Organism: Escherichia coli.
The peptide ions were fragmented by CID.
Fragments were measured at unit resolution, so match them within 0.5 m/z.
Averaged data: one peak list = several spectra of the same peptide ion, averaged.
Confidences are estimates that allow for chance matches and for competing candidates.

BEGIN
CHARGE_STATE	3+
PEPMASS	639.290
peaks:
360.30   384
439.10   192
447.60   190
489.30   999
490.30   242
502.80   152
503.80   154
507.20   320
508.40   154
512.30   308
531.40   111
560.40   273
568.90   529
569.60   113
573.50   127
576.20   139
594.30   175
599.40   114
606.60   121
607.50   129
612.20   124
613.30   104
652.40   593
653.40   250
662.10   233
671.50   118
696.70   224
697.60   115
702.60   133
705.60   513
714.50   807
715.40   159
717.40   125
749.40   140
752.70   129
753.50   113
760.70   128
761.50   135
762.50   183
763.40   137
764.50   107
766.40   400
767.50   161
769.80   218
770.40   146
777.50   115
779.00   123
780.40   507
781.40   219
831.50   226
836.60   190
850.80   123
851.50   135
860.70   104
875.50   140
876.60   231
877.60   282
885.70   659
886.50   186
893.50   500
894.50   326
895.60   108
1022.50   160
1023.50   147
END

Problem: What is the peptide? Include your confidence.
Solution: SGAYQSWIEQNYEGRQ
Match probability: 99%
Lower-ranked matches: none

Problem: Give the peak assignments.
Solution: y3 = 360.30 | y4 = 489.30 | y5 = 652.40 | y6 = 766.40 | y7 = 894.50 | y9^2 = 568.90 | y10^2 = 662.10 | y11^2 = 705.60 | b5 = 507.20 | b6 = 594.30 | b7 = 780.40 | b8 = 893.50 | b9 = 1022.50 | b12^2 = 714.50 | b13^2 = 779.00 | b15^2 = 885.70 | y6-NH3 = 749.40 | b8-H2O = 875.50 | y5+i = 653.40 | y6+i = 767.50 | b7+i = 781.40 | y7+i = 895.60

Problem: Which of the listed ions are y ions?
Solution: y3, y4, y5, y6, y7, y9, y10 and y11.